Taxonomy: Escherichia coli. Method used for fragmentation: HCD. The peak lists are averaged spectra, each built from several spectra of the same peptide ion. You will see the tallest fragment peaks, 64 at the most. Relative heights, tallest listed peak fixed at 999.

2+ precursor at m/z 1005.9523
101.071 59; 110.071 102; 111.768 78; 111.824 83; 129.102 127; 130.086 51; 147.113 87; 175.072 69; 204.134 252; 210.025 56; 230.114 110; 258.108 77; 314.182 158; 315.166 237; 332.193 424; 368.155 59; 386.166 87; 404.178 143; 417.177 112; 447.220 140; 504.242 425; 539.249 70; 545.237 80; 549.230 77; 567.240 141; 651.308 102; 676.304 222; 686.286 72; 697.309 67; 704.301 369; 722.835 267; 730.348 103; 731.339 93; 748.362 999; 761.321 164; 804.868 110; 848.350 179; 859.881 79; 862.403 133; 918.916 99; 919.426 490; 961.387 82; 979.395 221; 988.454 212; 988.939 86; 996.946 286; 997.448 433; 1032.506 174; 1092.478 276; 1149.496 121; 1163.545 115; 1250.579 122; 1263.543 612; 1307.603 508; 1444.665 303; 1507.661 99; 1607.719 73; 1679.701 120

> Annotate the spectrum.
147.113  y1 +K
204.134  y2 +G
332.193  y3 +Q
447.220  y4 +D
504.242  y5 +G
651.308  y6 +F
748.362  y7 +P
862.403  y8 +N
919.426  y9 +G
1032.506  y10 +L
1163.545  y11 +M
1250.579  y12 +S
1307.603  y13 +G
1444.665  y14 +H
722.835  y14++
1607.719  y15 +Y
918.916  y17++ +TQ
175.072  b2 +SS
404.178  b4 +TQ
567.240  b5 +Y
704.301  b6 +H
761.321  b7 +G
848.350  b8 +S
979.395  b9 +M
1092.478  b10 +L
1149.496  b11 +G
1263.543  b12 +N
1507.661  b14 +PF
1679.701  b16 +GD
129.102  y1-H2O
130.086  y1-NH3
314.182  y3-H2O
315.166  y3-NH3
730.348  y7-H2O
731.339  y7-NH3
859.881  y16-NH3++
258.108  b3-H2O
386.166  b4-H2O
549.230  b5-H2O
686.286  b6-H2O
961.387  b9-H2O
539.249  a5
676.304  a6
996.946  p-H2O++
997.448  p-NH3++
230.114  TQ internal
417.177  PFGD internal
545.237  PFGDQ internal
101.071  imm(Q)
110.071  imm(H)

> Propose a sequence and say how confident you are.
SSTQYHGSMLGNPFGDQGK [0.99]